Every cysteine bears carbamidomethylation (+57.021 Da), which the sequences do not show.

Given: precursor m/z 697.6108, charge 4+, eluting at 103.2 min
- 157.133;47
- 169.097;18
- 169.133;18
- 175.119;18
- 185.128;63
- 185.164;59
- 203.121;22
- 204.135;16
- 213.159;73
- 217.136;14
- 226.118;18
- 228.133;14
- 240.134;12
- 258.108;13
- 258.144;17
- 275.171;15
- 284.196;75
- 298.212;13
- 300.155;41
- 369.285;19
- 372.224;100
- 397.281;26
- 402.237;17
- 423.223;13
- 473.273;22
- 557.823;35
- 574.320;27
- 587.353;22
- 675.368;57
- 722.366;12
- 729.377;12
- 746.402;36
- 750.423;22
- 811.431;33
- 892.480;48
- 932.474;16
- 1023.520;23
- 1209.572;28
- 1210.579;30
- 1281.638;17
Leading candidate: VLAILGDM[+15.9949]VTTDHISPAGSFATTTPAGK (confidence 0.90)
Elemental formula: C122H199N31O41S
Calculated mass: 2786.4160 Da
Mass error: -0.7 ppm
Matched intensity: 68%
Cleavages seen: 10 of 27
Source protein: Aconitate hydratase (acnA, Q5LR20)
Species: Ruegeria pomeroyi
Neutral mass: 2786.414 Da
Labelled peaks: 157.133 is int(LA-CO); 169.097 is int(PA); 185.128 is int(LA); 185.164 is a2; 204.135 is y2; 213.159 is b2; 226.118 is int(PAG); 228.133 is y5-H2O 2+; 258.144 is y3-NH3; 275.171 is y3; 284.196 is b3; 298.212 is int(LAI); 300.155 is int(TTP); 369.285 is a4; 372.224 is y4; 397.281 is b4; 473.273 is y5; 574.320 is y6; 675.368 is y7; 729.377 is y8-NH3; 746.402 is y8; 811.431 is b8-H2O

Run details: Organisms in this study: Alteromonas macleodii and Ruegeria pomeroyi DSS-3. Proteolysis was carried out with trypsin. The peptides were measured on Orbitrap Fusion.